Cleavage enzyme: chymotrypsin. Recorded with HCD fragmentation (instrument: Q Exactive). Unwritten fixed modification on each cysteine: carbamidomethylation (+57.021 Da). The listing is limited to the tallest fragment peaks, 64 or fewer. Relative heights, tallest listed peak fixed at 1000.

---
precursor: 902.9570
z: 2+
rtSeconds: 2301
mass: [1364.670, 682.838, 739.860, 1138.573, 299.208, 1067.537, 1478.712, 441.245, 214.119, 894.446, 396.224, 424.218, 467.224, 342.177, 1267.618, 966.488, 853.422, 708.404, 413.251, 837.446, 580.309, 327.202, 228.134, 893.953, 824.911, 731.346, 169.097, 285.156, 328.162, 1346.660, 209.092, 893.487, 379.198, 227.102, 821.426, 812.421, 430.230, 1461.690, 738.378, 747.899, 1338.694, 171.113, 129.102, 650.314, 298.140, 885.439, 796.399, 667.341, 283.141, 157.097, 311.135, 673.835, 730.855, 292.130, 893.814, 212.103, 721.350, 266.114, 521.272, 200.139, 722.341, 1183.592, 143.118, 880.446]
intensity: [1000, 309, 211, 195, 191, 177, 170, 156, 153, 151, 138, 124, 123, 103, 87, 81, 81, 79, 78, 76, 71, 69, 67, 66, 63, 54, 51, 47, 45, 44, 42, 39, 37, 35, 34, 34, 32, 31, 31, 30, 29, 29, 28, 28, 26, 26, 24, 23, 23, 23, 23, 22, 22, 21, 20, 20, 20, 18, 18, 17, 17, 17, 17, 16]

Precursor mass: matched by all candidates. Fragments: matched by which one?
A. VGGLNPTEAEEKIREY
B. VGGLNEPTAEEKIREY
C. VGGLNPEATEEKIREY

The answer is C, VGGLNPEATEEKIREY. b and y ions matched to peaks: 20 for A, 21 for B and 24 for C.

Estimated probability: 99%
Ion assignments: 467.22 = y3+, 580.31 = y4+, 708.40 = y5+, 837.45 = y6+, 966.49 = y7+, 1067.54 = y8+, 1138.57 = y9+, 1267.62 = y10+, 1364.67 = y11+, 682.84 = y11++, 1478.71 = y12+, 739.86 = y12++, 796.40 = y13++, 824.91 = y14++, 853.42 = y15++, 157.10 = b2+, 214.12 = b3+, 327.20 = b4+, 441.25 = b5+, 667.34 = b7+, 738.38 = b8+, 1338.69 = b13+, 747.90 = b14++, 812.42 = b15++, 1346.66 = y11-H2O+, 673.84 = y11-H2O++, 1461.69 = y12-NH3+, 730.86 = y12-H2O++, 731.35 = y12-NH3++, 424.22 = b5-NH3+, 521.27 = b6-NH3+, 650.31 = b7-NH3+, 721.35 = b8-NH3+, 129.10 = a2+, 299.21 = a4+, 413.25 = a5+, 893.95 = prec-H2O++, 894.45 = prec-NH3++, 143.12 = int. GL-CO, 171.11 = int. GL, 200.14 = int. LN-CO, 209.09 = int. PE-H2O, 212.10 = int. NP, 227.10 = int. PE, 228.13 = int. LN, 285.16 = int. GLN, 298.14 = int. PEA, 342.18 = int. GGLN